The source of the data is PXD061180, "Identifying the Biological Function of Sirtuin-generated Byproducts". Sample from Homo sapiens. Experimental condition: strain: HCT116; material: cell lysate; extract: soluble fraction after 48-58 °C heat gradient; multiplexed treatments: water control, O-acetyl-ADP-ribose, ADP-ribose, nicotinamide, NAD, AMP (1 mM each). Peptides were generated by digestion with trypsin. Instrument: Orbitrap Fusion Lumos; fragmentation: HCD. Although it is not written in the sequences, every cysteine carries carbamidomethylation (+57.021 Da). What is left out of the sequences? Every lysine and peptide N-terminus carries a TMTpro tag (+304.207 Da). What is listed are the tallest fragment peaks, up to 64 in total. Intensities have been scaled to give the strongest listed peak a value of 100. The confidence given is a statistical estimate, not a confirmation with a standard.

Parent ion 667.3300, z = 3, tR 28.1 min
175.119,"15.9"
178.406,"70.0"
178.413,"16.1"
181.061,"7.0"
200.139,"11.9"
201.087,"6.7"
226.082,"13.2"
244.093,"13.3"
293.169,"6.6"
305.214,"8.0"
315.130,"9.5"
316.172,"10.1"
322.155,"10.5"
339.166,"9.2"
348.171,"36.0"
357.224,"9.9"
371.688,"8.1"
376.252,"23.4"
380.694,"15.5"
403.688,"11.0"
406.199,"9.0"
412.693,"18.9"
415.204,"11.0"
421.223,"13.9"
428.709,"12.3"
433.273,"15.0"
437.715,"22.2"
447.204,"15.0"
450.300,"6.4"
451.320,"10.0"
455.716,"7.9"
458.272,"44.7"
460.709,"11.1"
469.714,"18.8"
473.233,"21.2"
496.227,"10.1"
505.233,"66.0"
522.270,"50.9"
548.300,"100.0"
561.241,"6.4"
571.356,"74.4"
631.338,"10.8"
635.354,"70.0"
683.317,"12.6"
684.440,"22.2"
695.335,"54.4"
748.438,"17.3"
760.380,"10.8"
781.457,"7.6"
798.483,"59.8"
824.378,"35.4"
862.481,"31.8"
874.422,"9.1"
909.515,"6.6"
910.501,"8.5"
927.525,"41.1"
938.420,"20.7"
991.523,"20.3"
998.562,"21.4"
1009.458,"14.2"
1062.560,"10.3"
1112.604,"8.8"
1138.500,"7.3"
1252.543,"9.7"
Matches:
1. AGDM[Oxidation]ENAENILTVM[Oxidation]R (0.99)
Calculated monoisotopic mass: 1998.9675 Da
Explained intensity: 62%
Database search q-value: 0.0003
Protein match: Leucine-rich PPR motif-containing protein, mitochondrial (LRPPRC, P42704)
Protein positions: 245-259
Protein's organism: Homo sapiens
Precursor neutral mass: 1998.968 Da
Order taken from the database: none
Ions assigned: 175.119 -> y1; 322.155 -> y2; 421.223 -> y3; 522.270 -> y4; 635.354 -> y5; 748.438 -> y6; 862.481 -> y7; 991.523 -> y8; 1062.560 -> y9; 376.252 -> b1; 433.273 -> b2; 548.300 -> b3; 695.335 -> b4; 824.378 -> b5; 938.420 -> b6; 1009.458 -> b7; 1138.500 -> b8; 1252.543 -> b9; 357.224 -> y3-CH4SO; 458.272 -> y4-CH4SO; 571.356 -> y5-CH4SO; 684.440 -> y6-CH4SO; 798.483 -> y7-CH4SO; 927.525 -> y8-CH4SO; 998.562 -> y9-CH4SO; 1112.604 -> y10-CH4SO; 631.338 -> b4-CH4SO; 760.380 -> b5-CH4SO; 874.422 -> b6-CH4SO; 315.130 -> internal ENA; 305.214 -> whole tag